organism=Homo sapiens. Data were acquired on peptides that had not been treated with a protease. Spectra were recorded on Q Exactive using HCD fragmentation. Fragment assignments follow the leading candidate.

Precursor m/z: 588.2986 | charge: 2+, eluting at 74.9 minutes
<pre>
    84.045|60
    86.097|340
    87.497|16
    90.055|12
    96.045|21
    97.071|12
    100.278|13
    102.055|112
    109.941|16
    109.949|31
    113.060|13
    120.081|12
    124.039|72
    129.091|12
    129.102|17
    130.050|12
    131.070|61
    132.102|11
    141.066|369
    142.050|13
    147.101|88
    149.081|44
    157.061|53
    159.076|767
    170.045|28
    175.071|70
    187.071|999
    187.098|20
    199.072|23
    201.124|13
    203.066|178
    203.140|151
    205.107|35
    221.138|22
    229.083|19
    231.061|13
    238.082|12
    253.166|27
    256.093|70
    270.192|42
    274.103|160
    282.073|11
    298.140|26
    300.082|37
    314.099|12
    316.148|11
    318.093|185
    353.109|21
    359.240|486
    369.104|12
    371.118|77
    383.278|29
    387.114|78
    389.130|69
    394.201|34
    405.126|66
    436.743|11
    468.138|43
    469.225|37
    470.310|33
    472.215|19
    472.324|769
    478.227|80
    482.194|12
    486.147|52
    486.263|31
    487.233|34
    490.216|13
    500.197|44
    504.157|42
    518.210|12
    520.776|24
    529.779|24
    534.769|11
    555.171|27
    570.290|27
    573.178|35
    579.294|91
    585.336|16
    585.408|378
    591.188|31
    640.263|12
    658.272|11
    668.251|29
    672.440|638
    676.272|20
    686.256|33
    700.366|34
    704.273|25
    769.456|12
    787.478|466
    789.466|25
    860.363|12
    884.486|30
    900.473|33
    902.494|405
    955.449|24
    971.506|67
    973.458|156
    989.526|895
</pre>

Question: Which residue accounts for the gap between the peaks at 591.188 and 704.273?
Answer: With a residue mass of 113.084, leucine or isoleucine (L/I) matches the gap of 113.085.

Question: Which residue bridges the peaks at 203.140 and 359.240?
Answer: A difference of 156.100 is observed; it matches arginine (R), residue mass 156.101.

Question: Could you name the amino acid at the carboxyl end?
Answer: That is alanine (A).

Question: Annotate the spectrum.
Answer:
187.071 b2
989.526 y9
472.324 y4
159.076 a2
672.440 y6
359.240 y3
902.494 y8
585.408 y5
86.097 immonium L/I
318.093 internal SDD
203.066 internal SD
274.103 b3
973.458 b9
203.140 y2
102.055 immonium E
579.294 prec-H2O^2+
478.227 b9-H2O^2+
371.118 b4-H2O
175.071 internal SD-CO
256.093 b3-H2O
389.130 b4
971.506 y9-H2O
405.126 internal SDDS
84.045 immonium E-H2O
486.147 b5-H2O
504.157 b5
270.192 internal LR
300.082 internal SDD-H2O
573.178 b6-H2O
487.233 b9^2+
470.310 internal SILR
686.256 b7-H2O
486.263 y9-H2O^2+
591.188 b6
884.486 y8-H2O
383.278 internal ILR
298.140 internal DSI-H2O
704.273 b7
955.449 b9-H2O
201.124 internal SI
231.061 internal DD
90.055 y1
769.456 y7-H2O
534.769 b10-H2O^2+
316.148 internal DSI

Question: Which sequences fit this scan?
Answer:
1. GESDDSILRLA (secure, 99%)

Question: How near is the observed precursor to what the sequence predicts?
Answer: The deviation from the calculated m/z of 588.2988 is -0.3 ppm.

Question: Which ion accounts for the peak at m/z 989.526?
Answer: The peak at m/z 989.526 belongs to y9, i.e. the last 9 residues (SDDSILRLA), charge 1+.

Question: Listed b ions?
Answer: b2, b3, b4, b5, b6, b7 and b9.

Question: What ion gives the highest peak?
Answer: m/z 187.071 represents b2, namely the first 2 residues (GE), charge 1+.